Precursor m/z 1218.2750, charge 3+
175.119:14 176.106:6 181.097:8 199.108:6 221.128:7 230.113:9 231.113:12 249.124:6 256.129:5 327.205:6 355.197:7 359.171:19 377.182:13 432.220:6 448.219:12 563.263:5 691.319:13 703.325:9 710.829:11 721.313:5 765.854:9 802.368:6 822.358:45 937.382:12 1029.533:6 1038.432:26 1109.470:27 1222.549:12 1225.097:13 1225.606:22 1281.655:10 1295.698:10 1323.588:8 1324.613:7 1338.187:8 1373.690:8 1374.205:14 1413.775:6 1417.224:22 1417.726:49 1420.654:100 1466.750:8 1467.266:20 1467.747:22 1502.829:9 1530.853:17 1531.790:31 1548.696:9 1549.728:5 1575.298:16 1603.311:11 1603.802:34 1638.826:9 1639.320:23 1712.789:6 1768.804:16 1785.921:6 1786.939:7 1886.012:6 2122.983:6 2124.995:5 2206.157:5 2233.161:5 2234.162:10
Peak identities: 175.119 [y1] | 432.220 [y3] | 563.263 [y4] | 691.319 [y6] | 822.358 [y7] | 937.382 [y8] | 1038.432 [y9] | 1109.470 [y10] | 1222.549 [y11] | 1323.588 [y12] | 1420.654 [y13] | 710.829 [y13²⁺] | 1548.696 [y14] | 1768.804 [y16] | 2122.983 [y20] | 1225.097 [y23²⁺] | 1281.655 [y24²⁺] | 1338.187 [y25²⁺] | 1373.690 [y26²⁺] | 1417.224 [y27²⁺] | 1466.750 [y28²⁺] | 1603.311 [y31²⁺] | 1638.826 [y32²⁺] | 249.124 [b2] | 377.182 [b3] | 448.219 [b4] | 721.313 [b7] | 1417.726 [b14] | 1530.853 [b15] | 1785.921 [b18] | 2233.161 [b22] | 765.854 [y14-H2O²⁺] | 231.113 [b2-H2O] | 359.171 [b3-H2O] | 802.368 [b8-H2O] | 221.128 [a2] | 1502.829 [a15] | 181.097 [internal PT-H2O] | 199.108 [internal PT] | 230.113 [internal TQ] | 256.129 [internal PSA] | 355.197 [internal PSAV] | 1225.606 [y23²⁺+i] | 1603.802 [y31²⁺+i] | 1639.320 [y32²⁺+i] | 1786.939 [b18+i] | 2234.162 [b22+i]
Proposed sequence: FTQAGSEVSALLGRIPSAVGYQPTLATDMGAMQER
Posterior probability: 99%
Modifications: none
Mass error: +0.2 ppm
Matched intensity: 80%
Bond coverage: 25 of 34
Observed mass: 3651.803 Da

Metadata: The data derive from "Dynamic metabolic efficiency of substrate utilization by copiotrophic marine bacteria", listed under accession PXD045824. Organisms in this study: Alteromonas macleodii and Ruegeria pomeroyi DSS-3. Conditions of this sample: strain: DSS-3; material: cells; medium: glucose + acetate. Digestion protease: trypsin. Analysis was carried out on Orbitrap Fusion.